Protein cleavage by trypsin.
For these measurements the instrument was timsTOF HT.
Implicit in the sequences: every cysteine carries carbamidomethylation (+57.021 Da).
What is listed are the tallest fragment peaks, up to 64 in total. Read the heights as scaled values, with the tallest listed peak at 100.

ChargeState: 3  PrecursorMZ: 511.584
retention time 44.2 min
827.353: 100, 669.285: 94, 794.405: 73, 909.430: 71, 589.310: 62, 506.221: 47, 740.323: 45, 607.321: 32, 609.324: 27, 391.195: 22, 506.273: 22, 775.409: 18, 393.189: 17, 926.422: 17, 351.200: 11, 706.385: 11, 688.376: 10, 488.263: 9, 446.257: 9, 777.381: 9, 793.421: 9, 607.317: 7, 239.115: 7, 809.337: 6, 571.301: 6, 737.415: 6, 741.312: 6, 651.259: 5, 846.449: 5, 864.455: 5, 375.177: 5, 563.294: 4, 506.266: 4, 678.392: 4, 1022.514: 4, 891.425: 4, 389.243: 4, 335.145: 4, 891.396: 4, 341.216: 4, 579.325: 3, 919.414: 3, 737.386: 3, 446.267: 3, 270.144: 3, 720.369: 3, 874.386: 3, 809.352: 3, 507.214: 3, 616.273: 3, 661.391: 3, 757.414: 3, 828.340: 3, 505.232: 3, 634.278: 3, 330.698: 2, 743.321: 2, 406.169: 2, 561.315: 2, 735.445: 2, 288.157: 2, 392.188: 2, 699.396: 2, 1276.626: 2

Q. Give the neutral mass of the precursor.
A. By the relation M = (m/z − 1.00728) × 3, M is 1531.730 Da.

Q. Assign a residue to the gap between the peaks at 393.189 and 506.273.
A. The peaks are 113.084 apart, matching leucine or isoleucine (L/I) with residue mass 113.084.

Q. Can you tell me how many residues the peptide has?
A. Length: 14 residues.

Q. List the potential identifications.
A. HTPGITVSAYDTDR [0.99]

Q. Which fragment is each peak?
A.
239.115	b2
270.144	int(TVS-H2O)
288.157	int(TVS)
335.145	y5^2+
375.177	b4-H2O
391.195	y3
393.189	b4
488.263	b5-H2O
505.232	y9-H2O^2+
506.221	y4
506.273	b5
579.325	a6
589.310	b6-H2O
607.321	b6
669.285	y5
678.392	a7
688.376	b7-H2O
706.385	b7
740.323	y6
775.409	b8-H2O
793.421	b8
809.337	y7-H2O
827.353	y7
846.449	b9-H2O
864.455	b9
926.422	y8
1276.626	y12-H2O

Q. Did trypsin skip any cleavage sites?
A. Missed sites: 0.

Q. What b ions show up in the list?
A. b2, b4, b5, b6, b7, b8 and b9.

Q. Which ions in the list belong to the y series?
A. y3, y4, y5, y6, y7 and y8.